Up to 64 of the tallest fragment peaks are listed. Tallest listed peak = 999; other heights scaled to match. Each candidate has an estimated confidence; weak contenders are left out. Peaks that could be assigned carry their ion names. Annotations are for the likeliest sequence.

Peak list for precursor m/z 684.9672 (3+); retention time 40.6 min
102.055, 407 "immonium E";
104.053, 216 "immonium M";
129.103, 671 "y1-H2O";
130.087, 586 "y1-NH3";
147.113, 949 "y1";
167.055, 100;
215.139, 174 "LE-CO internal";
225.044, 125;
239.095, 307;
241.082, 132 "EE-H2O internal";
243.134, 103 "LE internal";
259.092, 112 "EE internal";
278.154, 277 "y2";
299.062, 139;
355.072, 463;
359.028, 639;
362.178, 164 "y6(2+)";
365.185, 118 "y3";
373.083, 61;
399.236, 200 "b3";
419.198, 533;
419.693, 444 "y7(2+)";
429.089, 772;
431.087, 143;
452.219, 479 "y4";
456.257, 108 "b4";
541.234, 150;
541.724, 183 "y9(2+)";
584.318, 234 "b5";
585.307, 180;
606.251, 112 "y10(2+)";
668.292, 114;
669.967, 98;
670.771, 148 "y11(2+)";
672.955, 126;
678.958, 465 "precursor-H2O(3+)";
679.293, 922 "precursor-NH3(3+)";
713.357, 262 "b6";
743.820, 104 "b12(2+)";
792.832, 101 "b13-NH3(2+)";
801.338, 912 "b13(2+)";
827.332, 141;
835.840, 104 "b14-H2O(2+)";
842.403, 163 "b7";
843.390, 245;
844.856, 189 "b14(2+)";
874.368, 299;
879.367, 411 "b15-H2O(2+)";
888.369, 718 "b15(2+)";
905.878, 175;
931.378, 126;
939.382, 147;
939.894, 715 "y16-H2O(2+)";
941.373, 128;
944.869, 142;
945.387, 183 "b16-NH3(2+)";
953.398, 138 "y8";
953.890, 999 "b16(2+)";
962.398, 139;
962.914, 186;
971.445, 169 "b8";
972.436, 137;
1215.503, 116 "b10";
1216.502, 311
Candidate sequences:
1. RLEGQEEEEDN[Deamidated]RDSSMK (confidence 0.99)
Elemental formula: C79H129N25O37S
Calculated monoisotopic mass: 2051.8702 Da
Mass error: +4.7 ppm
Cleavages seen: 14 of 16
Protein: Chromogranin-A (CHGA, P10645)
Neutral mass: 2051.880 Da
Stretches of unproven order: R1-E3

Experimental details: Derived from Homo sapiens. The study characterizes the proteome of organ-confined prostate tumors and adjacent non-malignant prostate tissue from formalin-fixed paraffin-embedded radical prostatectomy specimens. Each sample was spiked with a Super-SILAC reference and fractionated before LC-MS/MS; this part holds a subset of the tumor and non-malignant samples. Sample details: material: prostate tissue (FFPE radical prostatectomy); extract: whole cell protein extract, SAX fractionated; method: Super-SILAC spike-in reference, Q Exactive. Enzyme: trypsin. Note that fragmentation was by HCD.